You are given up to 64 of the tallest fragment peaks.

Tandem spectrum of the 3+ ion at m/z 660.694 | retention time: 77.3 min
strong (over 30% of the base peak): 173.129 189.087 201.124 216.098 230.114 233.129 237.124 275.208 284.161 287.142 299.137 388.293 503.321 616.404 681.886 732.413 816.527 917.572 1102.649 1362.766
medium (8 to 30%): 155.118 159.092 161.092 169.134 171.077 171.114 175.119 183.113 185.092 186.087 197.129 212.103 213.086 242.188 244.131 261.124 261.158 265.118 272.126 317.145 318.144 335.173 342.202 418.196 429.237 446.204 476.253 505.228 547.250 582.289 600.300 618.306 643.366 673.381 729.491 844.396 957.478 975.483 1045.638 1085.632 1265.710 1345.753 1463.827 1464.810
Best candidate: LSTSQTPYGQTSLLDLKK
Est. probability: 99%
PTMs: none
Theoretical neutral mass: 1979.0575 Da
Share of listed intensity explained: 75%
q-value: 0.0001
From protein: carnitine O-palmitoyltransferase (101737109, A0A8R2AIX3)
Residues the ladder does not order: L1-S2, T3-Q5
Labelled peaks: 275.208 is y2, 388.293 is y3, 503.321 is y4, 616.404 is y5, 729.491 is y6, 816.527 is y7, 917.572 is y8, 1045.638 is y9, 1102.649 is y10, 1265.710 is y11, 1362.766 is y12, 681.886 is y12(2+), 1463.827 is y13, 732.413 is y13(2+), 201.124 is b2, 618.306 is b6, 1085.632 is y10-NH3, 1345.753 is y12-NH3, 673.381 is y12-NH3(2+), 183.113 is b2-H2O, 284.161 is b3-H2O, 600.300 is b6-H2O, 173.129 is a2, 161.092 is int ST-CO, 171.077 is int ST-H2O, 186.087 is int GQ, 189.087 is int ST, 212.103 is int QT-H2O, 216.098 is int SQ, 230.114 is int QT, 233.129 is int PY-CO, 242.188 is int LK, 261.124 is int PY, 299.137 is int TSQ-H2O, 317.145 is int TSQ, 318.144 is int PYG, 342.202 is int LLD, 418.196 is int TSQT, 429.237 is int SLLD, 446.204 is int PYGQ, 547.250 is int PYGQT

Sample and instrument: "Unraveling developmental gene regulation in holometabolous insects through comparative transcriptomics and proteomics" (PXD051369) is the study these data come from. This one is from Bombyx mori. Digestion enzyme: trypsin. For these measurements the instrument was Orbitrap Exploris 480 and fragmentation was done by HCD.